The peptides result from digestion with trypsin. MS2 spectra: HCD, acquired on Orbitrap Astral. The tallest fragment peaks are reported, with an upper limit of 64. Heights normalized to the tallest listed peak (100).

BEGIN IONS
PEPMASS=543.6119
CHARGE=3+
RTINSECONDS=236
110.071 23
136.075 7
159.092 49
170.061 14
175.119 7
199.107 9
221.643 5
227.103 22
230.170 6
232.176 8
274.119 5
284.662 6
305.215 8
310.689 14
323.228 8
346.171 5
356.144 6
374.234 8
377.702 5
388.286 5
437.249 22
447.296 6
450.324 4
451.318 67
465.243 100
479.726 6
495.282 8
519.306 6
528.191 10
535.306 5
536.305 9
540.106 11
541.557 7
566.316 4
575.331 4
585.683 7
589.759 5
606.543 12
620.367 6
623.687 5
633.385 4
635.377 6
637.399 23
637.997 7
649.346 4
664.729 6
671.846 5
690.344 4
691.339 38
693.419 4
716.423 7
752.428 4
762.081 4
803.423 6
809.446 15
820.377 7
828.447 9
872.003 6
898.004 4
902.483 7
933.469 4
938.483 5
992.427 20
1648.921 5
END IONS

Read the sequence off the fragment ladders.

Precursor neutral mass is 1627.814 Da (m/z 543.6119, charge state 3+).

In the y series, reading runs from the C-terminus and begins at water plus a proton (19.018):
y1 451.318: +432.300 = K(+304.21)
y2 637.399: +186.081 = W
y3 752.428: +115.029 = D
y4 809.446: +57.018 = G
y5 938.483: +129.037 = E
From the final y ion to the full peptide (MH+): 690.34 = a gap of unknown composition

The b series is read from the N-terminus and starts from a proton (1.007):
b1 465.243: +464.236 = C(+57.02) with the terminal +304.21
b3 691.339: +226.096 = maybe E + P; order not shown
b4 820.377: +129.038 = E
b6 992.427: +172.050 = maybe D + G; order not shown
What is left from the last b ion to MH+ less water: 618.38 = maybe K(+304.21) + W; order not shown

Sequence with mass gaps: (+304.21)-C(+57.02)[226.096 Da]EGDWK(+304.21).

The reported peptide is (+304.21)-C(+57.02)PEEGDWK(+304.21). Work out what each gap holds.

PE weighs 226.095, for the gap of 226.096.
Total: 1627.816 Da calculated, 1627.814 Da from the precursor.

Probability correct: 99%
Labelled peaks: 159.092 -> immonium W; 199.107 -> internal PE-28; 227.103 -> internal PE; 305.215 -> tag ion; 310.689 -> y2-17^2; 356.144 -> internal PEE; 437.249 -> a1; 451.318 -> y1; 465.243 -> b1; 528.191 -> internal PEEGD; 620.367 -> y2-17; 637.399 -> y2; 691.339 -> b3; 752.428 -> y3; 809.446 -> y4; 820.377 -> b4; 938.483 -> y5; 992.427 -> b6